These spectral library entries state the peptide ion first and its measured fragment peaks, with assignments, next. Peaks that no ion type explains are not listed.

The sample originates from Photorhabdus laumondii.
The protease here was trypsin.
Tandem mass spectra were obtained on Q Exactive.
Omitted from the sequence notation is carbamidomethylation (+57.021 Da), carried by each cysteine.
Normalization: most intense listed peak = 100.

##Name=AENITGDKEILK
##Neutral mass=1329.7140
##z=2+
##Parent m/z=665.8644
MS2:
    102.056 : 6.5 (imm E)
    129.103 : 21.0 (y1-H2O)
    130.087 : 18.4 (y1-NH3)
    147.113 : 41.7 (y1)
    173.092 : 36.9 (a2)
    200.140 : 33.1 (internal NI-CO)
    201.087 : 50.7 (b2)
    228.135 : 11.3 (internal NI)
    242.187 : 3.4 (y2-H2O)
    244.093 : 7.2 (internal EN)
    260.197 : 22.4 (y2)
    287.135 : 4.6 (a3)
    297.119 : 3.5 (b3-H2O)
    301.151 : 4.4 (internal GDK)
    311.172 : 3.2 (internal NIT-H2O)
    315.130 : 95.4 (b3)
    329.182 : 5.6 (internal NIT)
    373.281 : 7.4 (y3)
    400.220 : 24.6 (a4)
    428.215 : 10.9 (b4)
    452.261 : 10.6 (y8^2)
    484.314 : 2.9 (y4-H2O)
    502.325 : 5.5 (y4)
    508.804 : 8.2 (y9^2)
    529.263 : 8.2 (b5)
    557.315 : 6.9 (y10-NH3^2)
    565.825 : 37.6 (y10^2)
    621.342 : 5.8 (y11-H2O^2)
    630.342 : 7.7 (y11^2)
    630.422 : 13.1 (y5)
    657.356 : 12.8 (parent-NH3^2)
    745.447 : 5.4 (y6)
    802.467 : 40.7 (y7)
    885.505 : 5.3 (y8-H2O)
    903.515 : 100.0 (y8)
    958.449 : 12.6 (b9)
    1016.599 : 17.5 (y9)
    1071.532 : 15.1 (b10)
    1113.615 : 4.0 (y10-NH3)
    1130.643 : 17.6 (y10)
    1184.617 : 7.0 (b11)
Match probability: 99%

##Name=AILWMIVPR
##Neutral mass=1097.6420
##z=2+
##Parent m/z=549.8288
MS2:
    86.097 : 72.2 (imm L/I)
    112.087 : 1.0 (imm R-NH3)
    157.134 : 71.7 (a2)
    159.092 : 23.4 (imm W)
    175.119 : 6.5 (y1)
    185.129 : 78.0 (b2)
    245.132 : 2.2 (internal MI)
    255.146 : 11.7 (y2-NH3)
    272.174 : 33.1 (y2)
    290.132 : 4.6 (internal WM-CO)
    298.213 : 20.6 (b3)
    300.171 : 22.9 (internal LW)
    318.129 : 4.8 (internal WM)
    354.215 : 2.3 (y3-NH3)
    371.242 : 18.1 (y3)
    392.713 : 9.8 (y6-NH3^2)
    401.224 : 3.6 (y6^2)
    431.211 : 8.8 (internal LWM)
    484.328 : 43.8 (y4)
    530.280 : 1.2 (internal WMIV)
    615.366 : 100.0 (y5)
    801.445 : 81.9 (y6)
    914.528 : 38.3 (y7)
Match probability: 99%

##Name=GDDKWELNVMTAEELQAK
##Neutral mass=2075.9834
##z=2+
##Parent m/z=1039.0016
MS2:
    147.113 : 17.2 (y1)
    159.091 : 8.0 (imm W)
    200.140 : 7.4 (y2-H2O)
    218.150 : 34.0 (y2)
    244.129 : 41.8 (internal DK)
    316.127 : 8.9 (internal WE)
    328.198 : 15.6 (y3-H2O)
    329.182 : 18.8 (y3-NH3)
    346.209 : 30.8 (y3)
    398.168 : 26.6 (b4-H2O)
    416.178 : 31.9 (b4)
    430.206 : 6.4 (internal DKW)
    459.293 : 37.6 (y4)
    574.263 : 20.2 (a5)
    584.246 : 24.8 (b5-H2O)
    588.337 : 28.1 (y5)
    602.257 : 60.0 (b5)
    703.306 : 7.8 (a6)
    713.285 : 9.0 (b6-H2O)
    717.380 : 23.0 (y6)
    731.300 : 53.2 (b6)
    788.417 : 30.3 (y7)
    816.386 : 8.7 (a7)
    826.376 : 9.5 (b7-H2O)
    844.385 : 46.0 (b7)
    889.463 : 49.2 (y8)
    895.466 : 12.1 (y15^2)
    952.977 : 19.2 (y16^2)
    958.428 : 14.4 (b8)
    1002.491 : 6.9 (y9-H2O)
    1020.504 : 100.0 (y9)
    1030.005 : 11.9 (parent-H2O^2)
    1030.494 : 27.4 (parent-NH3^2)
    1057.497 : 29.6 (b9)
    1119.574 : 41.1 (y10)
    1188.538 : 11.8 (b10)
    1216.596 : 7.2 (y11-NH3)
    1233.618 : 76.6 (y11)
    1289.583 : 6.6 (b11)
    1346.701 : 63.8 (y12)
    1457.737 : 6.0 (y13-H2O)
    1458.714 : 9.0 (y13-NH3)
    1475.745 : 63.0 (y13)
    1618.706 : 8.6 (b14)
    1661.827 : 40.9 (y14)
    1662.825 : 45.9 (y14 isotope)
Match probability: 99%

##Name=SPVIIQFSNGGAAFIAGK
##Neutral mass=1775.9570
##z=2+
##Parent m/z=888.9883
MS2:
    129.103 : 10.0 (y1-H2O)
    130.087 : 3.6 (y1-NH3)
    147.113 : 6.8 (y1)
    157.097 : 9.7 (a2)
    169.134 : 7.2 (internal PV-CO)
    185.092 : 21.0 (b2)
    185.165 : 3.6 (internal VI-CO)
    197.129 : 11.6 (internal PV)
    199.180 : 5.1 (internal II-CO)
    204.135 : 18.1 (y2)
    213.160 : 4.2 (internal VI)
    227.176 : 4.8 (internal II)
    242.150 : 6.2 (internal IQ)
    266.150 : 9.1 (b3-H2O)
    275.172 : 28.6 (y3)
    284.161 : 100.0 (b3)
    310.213 : 12.0 (internal PVI)
    355.234 : 5.5 (internal IIQ)
    369.250 : 24.7 (a4)
    379.235 : 6.6 (b4-H2O)
    388.256 : 14.7 (y4)
    397.245 : 73.9 (b4)
    423.299 : 4.2 (internal PVII)
    482.334 : 9.0 (a5)
    492.319 : 3.5 (b5-H2O)
    510.330 : 26.3 (b5)
    535.325 : 10.8 (y5)
    606.362 : 10.5 (y6)
    620.381 : 3.1 (b6-H2O)
    625.321 : 3.4 (y13-H2O^2)
    638.388 : 12.4 (b6)
    677.399 : 4.2 (y7)
    734.424 : 5.5 (y8)
    785.458 : 6.0 (b7)
    791.445 : 14.1 (y9)
    905.485 : 13.0 (y10)
    975.482 : 3.8 (y11-NH3)
    992.517 : 33.6 (y11)
    1122.562 : 3.3 (y12-NH3)
    1139.586 : 41.5 (y12)
    1249.634 : 5.8 (y13-H2O)
    1250.620 : 20.9 (y13-NH3)
    1267.646 : 34.3 (y13)
    1363.710 : 3.5 (y14-NH3)
    1380.730 : 36.4 (y14)
    1493.812 : 10.5 (y15)
Match probability: 99%

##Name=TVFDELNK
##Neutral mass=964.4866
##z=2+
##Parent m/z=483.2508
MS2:
    72.082 : 13.9 (imm V)
    74.061 : 5.9 (a1)
    84.045 : 2.6 (imm E-H2O)
    84.082 : 2.2 (imm K-NH3)
    86.097 : 13.8 (imm L/I)
    102.055 : 1.4 (imm E)
    120.081 : 13.8 (imm F)
    129.103 : 9.2 (y1-H2O)
    130.087 : 1.4 (y1-NH3)
    147.113 : 3.8 (y1)
    173.129 : 100.0 (a2)
    183.113 : 1.1 (b2-H2O)
    201.124 : 22.7 (b2)
    228.134 : 1.2 (internal LN)
    235.108 : 2.6 (internal FD-CO)
    243.145 : 1.3 (y2-H2O)
    244.129 : 2.1 (y2-NH3)
    245.077 : 1.8 (internal DE)
    261.156 : 11.7 (y2)
    263.103 : 4.4 (internal FD)
    358.161 : 1.8 (internal DEL)
    374.240 : 4.2 (y3)
    383.193 : 1.3 (y6^2)
    392.146 : 7.8 (internal FDE)
    485.272 : 1.6 (y4-H2O)
    503.283 : 5.3 (y4)
    505.230 : 2.1 (internal FDEL)
    618.311 : 5.6 (y5)
    748.357 : 1.1 (y6-NH3)
    765.379 : 29.0 (y6)
Match probability: 99%